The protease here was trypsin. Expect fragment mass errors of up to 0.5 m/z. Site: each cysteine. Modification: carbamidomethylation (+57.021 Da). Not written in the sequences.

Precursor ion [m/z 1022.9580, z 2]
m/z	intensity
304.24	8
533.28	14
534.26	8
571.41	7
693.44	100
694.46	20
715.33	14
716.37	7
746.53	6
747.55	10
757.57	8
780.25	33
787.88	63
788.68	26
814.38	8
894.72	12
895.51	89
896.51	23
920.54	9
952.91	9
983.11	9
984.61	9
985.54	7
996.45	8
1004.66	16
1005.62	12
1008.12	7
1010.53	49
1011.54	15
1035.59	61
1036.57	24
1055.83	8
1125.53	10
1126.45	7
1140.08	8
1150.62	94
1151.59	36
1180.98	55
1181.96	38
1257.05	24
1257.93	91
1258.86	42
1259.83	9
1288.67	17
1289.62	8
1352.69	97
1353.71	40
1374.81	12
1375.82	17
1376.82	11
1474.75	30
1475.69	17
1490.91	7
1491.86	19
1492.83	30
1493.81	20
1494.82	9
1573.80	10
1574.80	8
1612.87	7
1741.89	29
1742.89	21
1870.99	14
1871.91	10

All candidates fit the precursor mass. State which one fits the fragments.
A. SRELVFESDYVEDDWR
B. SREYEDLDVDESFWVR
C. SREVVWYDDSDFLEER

Answer: C
Matching b and y ions: 2 for A, 4 for B and 17 for C.

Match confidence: high, 99%
Peak assignments:
304.24 → y2
571.41 → b5
693.44 → y5
694.46 → y5 M+1
757.57 → b6
895.51 → y7
896.51 → y7 M+1
920.54 → b7
1010.53 → y8
1011.54 → y8 M+1
1035.59 → b8
1036.57 → b8 M+1
1125.53 → y9
1126.45 → y9 M+1
1150.62 → b9
1151.59 → b9 M+1
1288.67 → y10
1289.62 → y10 M+1
1352.69 → b11
1353.71 → b11 M+1
1474.75 → y11
1475.69 → y11 M+1
1573.80 → y12
1574.80 → y12 M+1
1612.87 → b13
1741.89 → b14
1742.89 → b14 M+1
1870.99 → b15
1871.91 → b15 M+1